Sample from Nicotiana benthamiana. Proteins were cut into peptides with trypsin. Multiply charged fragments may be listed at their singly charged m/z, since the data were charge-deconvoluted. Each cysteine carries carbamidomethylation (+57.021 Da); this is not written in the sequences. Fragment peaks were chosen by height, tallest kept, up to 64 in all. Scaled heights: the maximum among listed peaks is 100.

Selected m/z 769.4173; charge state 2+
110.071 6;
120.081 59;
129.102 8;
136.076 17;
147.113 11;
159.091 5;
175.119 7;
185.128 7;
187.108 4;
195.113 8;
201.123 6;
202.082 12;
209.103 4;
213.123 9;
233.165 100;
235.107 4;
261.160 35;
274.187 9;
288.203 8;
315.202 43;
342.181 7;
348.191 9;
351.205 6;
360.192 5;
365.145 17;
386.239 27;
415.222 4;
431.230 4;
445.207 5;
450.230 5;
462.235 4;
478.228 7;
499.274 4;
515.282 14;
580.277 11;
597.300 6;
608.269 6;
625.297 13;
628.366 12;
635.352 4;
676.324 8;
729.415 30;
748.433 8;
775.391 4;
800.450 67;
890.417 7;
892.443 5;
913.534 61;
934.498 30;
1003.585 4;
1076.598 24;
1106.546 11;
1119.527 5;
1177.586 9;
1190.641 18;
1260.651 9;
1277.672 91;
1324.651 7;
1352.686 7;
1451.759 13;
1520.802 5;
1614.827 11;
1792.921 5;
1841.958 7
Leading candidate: FISNYLATLEAPAK (confidence 0.99)
PTMs: none; Chemical formula: C72H112N16O21; Calculated mass: 1536.8188 Da; Error: +0.8 ppm; Explained intensity: 73%; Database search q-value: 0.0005; Measured neutral mass: 1536.820 Da; Order not shown by the fragments: F1-I2, P12-A13
Peak assignments: 233.165 -> a2, 1277.672 -> y12, 800.450 -> y8, 913.534 -> y9, 120.081 -> imm. F, 315.202 -> y3, 261.160 -> b2, 729.415 -> y7, 386.239 -> y4, 1076.598 -> y10, 1190.641 -> y11, 136.076 -> imm. Y, 365.145 -> internal-SNY, 515.282 -> y5, 625.297 -> b5, 202.082 -> internal-SN, 628.366 -> y6, 147.113 -> y1, 348.191 -> b3, 1260.651 -> y12-NH3, 129.102 -> y1-H2O, 478.228 -> internal-ISNY, 185.128 -> internal-LA, 608.269 -> b5-NH3, 201.123 -> y2-NH3, 597.300 -> a5, 445.207 -> b4-NH3, 462.235 -> b4, 415.222 -> internal-ATLE